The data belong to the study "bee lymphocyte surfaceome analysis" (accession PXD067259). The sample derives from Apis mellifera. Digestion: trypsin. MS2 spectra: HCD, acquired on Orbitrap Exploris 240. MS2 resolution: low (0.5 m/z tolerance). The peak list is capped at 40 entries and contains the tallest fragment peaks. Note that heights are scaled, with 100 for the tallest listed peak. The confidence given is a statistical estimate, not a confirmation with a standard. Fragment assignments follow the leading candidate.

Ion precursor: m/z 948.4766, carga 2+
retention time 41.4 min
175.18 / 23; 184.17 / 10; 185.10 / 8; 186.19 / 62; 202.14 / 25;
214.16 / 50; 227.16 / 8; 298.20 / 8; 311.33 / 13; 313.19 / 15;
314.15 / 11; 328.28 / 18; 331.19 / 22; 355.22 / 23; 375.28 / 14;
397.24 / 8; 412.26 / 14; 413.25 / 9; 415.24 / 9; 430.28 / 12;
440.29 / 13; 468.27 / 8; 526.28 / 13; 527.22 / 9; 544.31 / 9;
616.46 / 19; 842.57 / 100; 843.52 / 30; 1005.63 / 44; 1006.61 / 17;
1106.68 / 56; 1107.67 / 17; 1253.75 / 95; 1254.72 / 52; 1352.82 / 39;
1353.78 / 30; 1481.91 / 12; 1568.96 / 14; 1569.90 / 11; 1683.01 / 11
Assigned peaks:
mz,ion
175.18,y(1)
186.19,a(2)
214.16,b(2)
311.33,b(3)-NH3
328.28,b(3)
375.28,y(3)
397.24,b(4)-H2O
415.24,b(4)
526.28,b(5)-H2O
544.31,b(5)
616.46,y(5)
842.57,y(7)
843.52,y(7) 13C
1005.63,y(8)
1006.61,y(8) 13C
1106.68,y(9)
1107.67,y(9) 13C
1253.75,y(10)
1254.72,y(10) 13C
1352.82,y(11)
1353.78,y(11) 13C
1481.91,y(12)
1568.96,y(13)
1569.90,y(13) 13C
1683.01,y(14)
Proposed sequence: NVNSEVFTYPEQISLR (99%)
Mods: none; Chemical formula: C84H130N22O28; Precursor mass error: -2.0 ppm; Share of listed intensity explained: 80%; Bonds covered: 11 of 15; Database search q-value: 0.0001; Measured neutral mass: 1894.939 Da; Order taken from the database: N1-V2, P10-E11, Q12-I13, S14-L15